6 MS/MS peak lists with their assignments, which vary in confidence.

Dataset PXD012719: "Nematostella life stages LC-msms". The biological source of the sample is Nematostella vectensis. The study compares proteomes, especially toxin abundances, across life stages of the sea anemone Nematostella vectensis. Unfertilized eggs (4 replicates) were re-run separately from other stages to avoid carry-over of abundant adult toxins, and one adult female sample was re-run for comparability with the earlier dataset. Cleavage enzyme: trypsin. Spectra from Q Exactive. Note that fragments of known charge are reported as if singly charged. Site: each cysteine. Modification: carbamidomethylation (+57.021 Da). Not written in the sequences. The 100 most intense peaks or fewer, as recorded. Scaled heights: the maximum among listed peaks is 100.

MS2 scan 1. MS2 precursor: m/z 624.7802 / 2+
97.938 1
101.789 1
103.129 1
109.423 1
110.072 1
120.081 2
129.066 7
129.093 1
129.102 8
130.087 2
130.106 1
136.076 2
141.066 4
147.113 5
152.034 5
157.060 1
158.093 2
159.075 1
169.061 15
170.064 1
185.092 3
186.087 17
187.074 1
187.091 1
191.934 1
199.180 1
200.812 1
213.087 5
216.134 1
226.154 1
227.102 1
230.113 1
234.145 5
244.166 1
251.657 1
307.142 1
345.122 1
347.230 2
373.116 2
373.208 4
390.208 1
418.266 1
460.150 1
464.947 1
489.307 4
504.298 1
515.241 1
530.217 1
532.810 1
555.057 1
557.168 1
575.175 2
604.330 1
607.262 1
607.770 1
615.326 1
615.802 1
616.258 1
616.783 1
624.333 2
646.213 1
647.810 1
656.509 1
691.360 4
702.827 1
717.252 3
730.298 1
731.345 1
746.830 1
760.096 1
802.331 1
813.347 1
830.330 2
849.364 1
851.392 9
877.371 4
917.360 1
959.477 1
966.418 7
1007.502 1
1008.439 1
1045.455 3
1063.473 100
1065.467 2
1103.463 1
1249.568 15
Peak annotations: y1 = 147.113; y2 = 234.145; y3 = 347.230; y4 = 418.266; y5 = 489.307; y6 = 604.330; y7 = 691.360; y8 = 851.392; y9 = 966.418; y10 = 1063.473; b2 = 186.087; y1-H2O = 129.102; y1-NH3 = 130.087; y2-H2O = 216.134; y10-H2O = 1045.455; b2-NH3 = 169.061; a2 = 158.093; internal PD-CO = 185.092; internal PD = 213.087; internal PDC = 373.116; internal PDCS = 460.150; internal PDCSD = 575.175; internal PDCSDA = 646.213; y1-H2O+i = 130.106; b2-NH3+i = 170.064; b2+i = 187.091
Putative peptide: GQPDCSDAALSK 0.75

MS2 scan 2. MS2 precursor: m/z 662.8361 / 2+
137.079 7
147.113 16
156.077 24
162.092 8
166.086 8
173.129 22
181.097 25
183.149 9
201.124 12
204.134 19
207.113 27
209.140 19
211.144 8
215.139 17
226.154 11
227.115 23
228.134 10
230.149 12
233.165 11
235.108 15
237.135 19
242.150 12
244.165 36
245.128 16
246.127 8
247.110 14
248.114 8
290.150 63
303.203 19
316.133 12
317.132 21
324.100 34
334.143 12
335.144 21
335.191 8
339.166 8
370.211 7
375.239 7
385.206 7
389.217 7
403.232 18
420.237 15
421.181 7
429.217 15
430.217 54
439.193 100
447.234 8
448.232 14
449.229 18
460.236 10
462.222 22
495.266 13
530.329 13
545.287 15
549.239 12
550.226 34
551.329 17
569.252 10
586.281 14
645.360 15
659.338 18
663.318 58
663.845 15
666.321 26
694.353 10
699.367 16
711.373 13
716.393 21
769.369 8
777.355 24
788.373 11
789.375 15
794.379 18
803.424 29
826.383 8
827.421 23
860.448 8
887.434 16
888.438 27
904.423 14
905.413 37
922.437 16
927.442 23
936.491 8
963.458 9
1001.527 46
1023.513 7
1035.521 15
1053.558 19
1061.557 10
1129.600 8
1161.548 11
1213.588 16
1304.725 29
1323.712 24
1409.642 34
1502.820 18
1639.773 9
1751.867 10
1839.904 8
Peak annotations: y1 = 156.077; y2 = 227.115; y4 = 439.193; y6 = 666.321; y7 = 794.379; y8 = 922.437; y9 = 1035.521; b3 = 290.150; b4 = 403.232; y4-H2O = 421.181; y5-H2O = 549.239; y5-NH3 = 550.226; y7-NH3 = 777.355; y8-H2O = 904.423; y8-NH3 = 905.413; a4 = 375.239; internal LQQ = 370.211; internal FLQ = 389.217
Putative peptide: AAFLQQVQPDAH 0.99
Theoretical neutral mass: 1323.6571 Da
Bond coverage: 7 of 11

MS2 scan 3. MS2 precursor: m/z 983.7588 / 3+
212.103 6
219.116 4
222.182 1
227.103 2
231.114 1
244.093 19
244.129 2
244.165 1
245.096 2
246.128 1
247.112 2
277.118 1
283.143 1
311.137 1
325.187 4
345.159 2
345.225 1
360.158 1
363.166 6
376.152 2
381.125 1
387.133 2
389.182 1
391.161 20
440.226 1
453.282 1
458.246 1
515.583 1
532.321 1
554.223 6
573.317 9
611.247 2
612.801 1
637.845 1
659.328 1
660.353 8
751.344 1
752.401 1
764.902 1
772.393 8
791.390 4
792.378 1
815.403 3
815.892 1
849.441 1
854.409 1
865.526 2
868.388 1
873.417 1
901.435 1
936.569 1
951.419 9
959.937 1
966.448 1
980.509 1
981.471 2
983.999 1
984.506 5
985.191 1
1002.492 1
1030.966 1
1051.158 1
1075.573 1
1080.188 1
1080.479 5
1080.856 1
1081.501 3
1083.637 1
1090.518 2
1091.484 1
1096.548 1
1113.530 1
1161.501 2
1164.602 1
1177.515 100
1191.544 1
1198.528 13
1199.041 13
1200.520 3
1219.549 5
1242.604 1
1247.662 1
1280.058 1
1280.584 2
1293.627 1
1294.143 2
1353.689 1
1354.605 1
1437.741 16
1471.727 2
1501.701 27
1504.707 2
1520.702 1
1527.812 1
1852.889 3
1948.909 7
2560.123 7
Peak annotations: y3 = 345.225; y5 = 573.317; y6 = 660.353; y7 = 791.390; y8 = 951.419; y10 = 1177.515; y13 = 1501.701; y13^2 = 751.344; y14^2 = 815.403; y17 = 1948.909; y21^2 = 1198.528; y22^2 = 1280.058; b2 = 244.093; b3 = 391.161; b4 = 554.223; b5 = 611.247; y17-NH3^2 = 966.448; y18-NH3^2 = 1030.966; y19-NH3^2 = 1081.501; y20-NH3^2 = 1161.501; a3 = 363.166; internal PN = 212.103; internal PE = 227.103; internal DK = 244.129; internal EF = 277.118; internal FY-CO = 283.143; internal FY = 311.137; internal PNI = 325.187; internal YGC = 381.125; internal PEC = 387.133; internal KPNI = 453.282; b2+i = 245.096
Putative peptide: [Carbamyl]-AEFYGCTEGFDKPNIPECMSPMGLR 0.85
Theoretical neutral mass: 2948.2602 Da
Bond coverage: 13 of 24

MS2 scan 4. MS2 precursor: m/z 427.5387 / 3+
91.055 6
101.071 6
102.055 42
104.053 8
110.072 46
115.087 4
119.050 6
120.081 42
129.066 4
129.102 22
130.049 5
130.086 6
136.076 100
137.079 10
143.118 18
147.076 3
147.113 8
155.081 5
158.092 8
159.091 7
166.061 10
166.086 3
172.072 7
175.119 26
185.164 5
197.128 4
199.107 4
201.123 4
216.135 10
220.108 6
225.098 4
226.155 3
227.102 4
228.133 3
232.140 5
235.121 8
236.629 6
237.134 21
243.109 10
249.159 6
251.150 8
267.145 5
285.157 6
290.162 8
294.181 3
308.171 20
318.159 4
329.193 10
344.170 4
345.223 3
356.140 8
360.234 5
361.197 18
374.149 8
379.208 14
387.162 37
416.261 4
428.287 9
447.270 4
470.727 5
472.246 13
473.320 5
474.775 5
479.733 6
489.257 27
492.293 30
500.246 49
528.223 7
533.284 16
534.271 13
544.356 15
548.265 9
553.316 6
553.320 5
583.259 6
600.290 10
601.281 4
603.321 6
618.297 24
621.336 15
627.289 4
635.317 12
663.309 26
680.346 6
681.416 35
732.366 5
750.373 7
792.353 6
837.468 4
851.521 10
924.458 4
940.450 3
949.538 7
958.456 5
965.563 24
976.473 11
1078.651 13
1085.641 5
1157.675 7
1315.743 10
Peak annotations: y1 = 175.119; y2 = 361.197; y3 = 489.257; y4 = 618.297; b3 = 387.162; b4 = 500.246; b5 = 663.309; b6 = 792.353; y1-NH3 = 158.092; y2-NH3 = 344.170; y4-H2O = 600.290; a5 = 635.317; Imm-Q = 101.071; Imm-E = 102.055; Imm-Y = 136.076; Imm-W = 159.091; Imm-Y+i = 137.079
Putative peptide: DRDIYEQWR 0.99
Theoretical neutral mass: 1279.5945 Da
Bond coverage: 6 of 8

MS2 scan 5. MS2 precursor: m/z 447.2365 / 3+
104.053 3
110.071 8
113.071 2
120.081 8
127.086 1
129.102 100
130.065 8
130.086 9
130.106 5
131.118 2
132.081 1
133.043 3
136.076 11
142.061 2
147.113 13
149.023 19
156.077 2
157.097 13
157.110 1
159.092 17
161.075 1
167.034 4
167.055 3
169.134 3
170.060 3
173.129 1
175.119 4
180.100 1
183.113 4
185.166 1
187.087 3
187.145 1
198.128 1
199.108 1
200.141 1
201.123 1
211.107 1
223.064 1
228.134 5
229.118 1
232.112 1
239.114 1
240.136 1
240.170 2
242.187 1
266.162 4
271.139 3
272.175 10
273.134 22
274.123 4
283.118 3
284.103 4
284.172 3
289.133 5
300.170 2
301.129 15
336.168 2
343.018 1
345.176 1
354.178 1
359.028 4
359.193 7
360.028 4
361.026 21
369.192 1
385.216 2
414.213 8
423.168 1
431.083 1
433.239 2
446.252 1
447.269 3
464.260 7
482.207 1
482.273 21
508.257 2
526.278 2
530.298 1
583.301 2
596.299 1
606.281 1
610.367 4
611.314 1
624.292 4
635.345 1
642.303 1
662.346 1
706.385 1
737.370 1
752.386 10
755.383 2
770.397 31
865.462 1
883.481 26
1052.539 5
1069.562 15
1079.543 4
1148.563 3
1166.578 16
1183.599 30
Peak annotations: y1 = 147.113; y2 = 284.172; y3 = 385.216; y4 = 482.273; y5 = 610.367; y6 = 770.397; y7 = 883.481; y8 = 1069.562; y9 = 1183.599; b1 = 157.097; b2 = 271.139; y1-NH3 = 130.086; y2-H2O = 266.162; y4-H2O = 464.260; y6-H2O = 752.386; y7-H2O^2 = 433.239; y8-NH3 = 1052.539; y8-H2O^2 = 526.278; y9-NH3 = 1166.578; y9-H2O^2 = 583.301; a1 = 129.102; internal PT = 199.108; internal TH = 239.114; internal WI-CO = 272.175; internal NW-CO = 273.134; internal IC = 274.123; internal CK = 289.133; internal WI = 300.170; internal NW = 301.129; internal PTH = 336.168; internal NWI = 414.213; Imm-H = 110.071; Imm-C(cam) = 133.043; Imm-W = 159.092; a1+i = 130.106
Putative peptide: [Carbamyl]-INWICKPTHK 0.85
Theoretical neutral mass: 1338.6867 Da
Bond coverage: 9 of 9

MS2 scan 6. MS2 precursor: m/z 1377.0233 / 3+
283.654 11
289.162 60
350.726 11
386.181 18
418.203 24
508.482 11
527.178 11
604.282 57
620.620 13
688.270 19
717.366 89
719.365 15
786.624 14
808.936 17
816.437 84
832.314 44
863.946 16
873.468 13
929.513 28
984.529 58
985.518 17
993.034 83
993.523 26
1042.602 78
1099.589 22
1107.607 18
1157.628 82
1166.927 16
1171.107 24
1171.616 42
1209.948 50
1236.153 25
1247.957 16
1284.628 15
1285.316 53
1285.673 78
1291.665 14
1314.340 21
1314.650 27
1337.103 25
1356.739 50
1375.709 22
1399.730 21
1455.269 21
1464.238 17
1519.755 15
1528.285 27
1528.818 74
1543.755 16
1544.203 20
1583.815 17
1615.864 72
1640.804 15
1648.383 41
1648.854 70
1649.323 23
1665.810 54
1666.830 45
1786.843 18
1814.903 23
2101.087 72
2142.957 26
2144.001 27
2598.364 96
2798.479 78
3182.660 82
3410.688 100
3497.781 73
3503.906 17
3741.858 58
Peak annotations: y2 = 289.162; y3 = 418.203; y4 = 604.282; y5 = 717.366; y6 = 816.437; y7 = 929.513; y8 = 1042.602; y9 = 1157.628; y12 = 1528.818; y13 = 1615.864; y16^2 = 993.034; y19^2 = 1171.107; y21 = 2598.364; y23 = 2798.479; y23^2 = 1399.730; y26 = 3182.660; y27^2 = 1648.383; y29 = 3497.781; y31 = 3741.858; y31^3 = 1247.957; b3 = 386.181; b7 = 832.314; b15 = 1786.843; b18 = 2142.957; b29 = 3410.688; y14-NH3^2 = 863.946; y16-NH3^2 = 984.529; y24-NH3^2 = 1455.269; y19^2+i = 1171.616
Putative peptide: WAQDESDLQQQSLKEQLDQLQSGWKDLLVLWENR isolated at M+2 0.90
Theoretical neutral mass: 4126.0396 Da
Bond coverage: 18 of 33